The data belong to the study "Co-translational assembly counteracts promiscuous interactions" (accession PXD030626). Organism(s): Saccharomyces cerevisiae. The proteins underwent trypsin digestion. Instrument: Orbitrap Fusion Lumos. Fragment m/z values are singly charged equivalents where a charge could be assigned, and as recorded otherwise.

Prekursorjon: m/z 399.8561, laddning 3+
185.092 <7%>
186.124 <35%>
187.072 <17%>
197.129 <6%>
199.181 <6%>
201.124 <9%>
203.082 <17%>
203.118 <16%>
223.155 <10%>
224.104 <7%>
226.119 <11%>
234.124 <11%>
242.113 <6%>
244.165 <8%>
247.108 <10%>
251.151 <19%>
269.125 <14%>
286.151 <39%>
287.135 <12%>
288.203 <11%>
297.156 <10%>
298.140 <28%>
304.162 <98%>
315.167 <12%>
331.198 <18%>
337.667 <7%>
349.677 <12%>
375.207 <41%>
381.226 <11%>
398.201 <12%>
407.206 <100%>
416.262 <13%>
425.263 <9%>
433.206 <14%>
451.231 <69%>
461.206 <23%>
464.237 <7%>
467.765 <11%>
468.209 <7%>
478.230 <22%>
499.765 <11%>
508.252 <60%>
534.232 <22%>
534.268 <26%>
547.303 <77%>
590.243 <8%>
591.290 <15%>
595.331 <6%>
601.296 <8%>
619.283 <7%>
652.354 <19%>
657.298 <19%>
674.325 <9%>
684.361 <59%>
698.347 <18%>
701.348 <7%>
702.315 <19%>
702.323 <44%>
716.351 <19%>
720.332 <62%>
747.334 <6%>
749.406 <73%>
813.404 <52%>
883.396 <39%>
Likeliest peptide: KGEYET[Dehydrated]GFER
Est. probability: 90%
Formula: C53H76N14O18; Monoisotopic mass: 1196.5462 Da; Precursor error: +0.2 ppm; Explained intensity: 41%; Bonds covered: 7 of 9; Protein's organism: Saccharomyces cerevisiae; Precursor neutral mass: 1196.546 Da; Order not shown by the fragments: K1-G2, E9-R10
Fragment ions: b(2) = 186.124, GE internal = 187.072, y(3)^2+ = 226.119, y(2)-H2O = 286.151, y(2)-NH3 = 287.135, b(3)-H2O = 297.156, b(3)-NH3 = 298.140, y(2) = 304.162, b(3) = 315.167, y(3) = 451.231, b(4)-NH3 = 461.206, b(4) = 478.230, y(4) = 508.252, b(5)-NH3 = 590.243, y(5) = 591.290, y(6)-H2O = 702.323, y(6) = 720.332, b(7) = 747.334, y(7) = 883.396